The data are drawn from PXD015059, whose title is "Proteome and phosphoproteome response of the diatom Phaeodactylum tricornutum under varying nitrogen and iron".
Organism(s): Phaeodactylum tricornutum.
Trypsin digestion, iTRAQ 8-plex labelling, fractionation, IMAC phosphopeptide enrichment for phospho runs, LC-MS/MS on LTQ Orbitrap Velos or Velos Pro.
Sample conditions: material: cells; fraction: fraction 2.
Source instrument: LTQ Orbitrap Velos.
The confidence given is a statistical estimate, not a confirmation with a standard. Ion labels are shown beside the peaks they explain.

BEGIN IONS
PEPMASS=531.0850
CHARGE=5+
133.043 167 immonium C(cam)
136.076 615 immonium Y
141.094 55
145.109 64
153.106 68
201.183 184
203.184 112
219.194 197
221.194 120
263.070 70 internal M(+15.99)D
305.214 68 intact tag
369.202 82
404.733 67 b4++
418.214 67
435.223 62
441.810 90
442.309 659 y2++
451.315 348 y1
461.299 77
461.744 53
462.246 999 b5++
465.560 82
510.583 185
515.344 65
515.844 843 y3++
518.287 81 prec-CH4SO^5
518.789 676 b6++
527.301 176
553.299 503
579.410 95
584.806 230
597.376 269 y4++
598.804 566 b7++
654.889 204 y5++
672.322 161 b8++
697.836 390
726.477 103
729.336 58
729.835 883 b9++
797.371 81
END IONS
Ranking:
1. (+304.21)-ARFEDLC(+57.02)M(+15.99)DYFK(+304.21)K(+304.21) | 0.99
Modifications: an iTRAQ 8-plex tag on the N-terminus, carbamidomethylation on C7, oxidation on M8, an iTRAQ 8-plex tag on K12 and an iTRAQ 8-plex tag on K13
Chemical formula: C98[13C]21H187N28[15N]3O32S2
Theoretical neutral mass: 2650.4015 Da
Intensity explained: 68%
Bond coverage: 9 of 12
Residues whose order the peaks leave open: A1-E4